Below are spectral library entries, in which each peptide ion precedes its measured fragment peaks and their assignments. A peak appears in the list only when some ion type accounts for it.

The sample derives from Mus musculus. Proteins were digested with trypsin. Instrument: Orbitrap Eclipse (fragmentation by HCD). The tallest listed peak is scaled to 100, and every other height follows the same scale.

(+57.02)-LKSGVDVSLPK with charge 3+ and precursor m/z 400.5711
<pre>
86.0960  37 = L/I immonium
129.1018  42 = y1-H2O
130.0857  9 = y1-NH3
141.1017  6 = b2-H2O++
143.1175  73 = a1
147.1124  23 = y1
226.1550  16 = y2-H2O
244.1655  100 = y2
299.2075  7 = b2
357.2494  9 = y3
444.2829  30 = y4
515.3020  30 = y10++
543.3501  7 = y5
657.3572  10 = b6
658.3739  12 = y6
</pre>
Reliability: good, 85%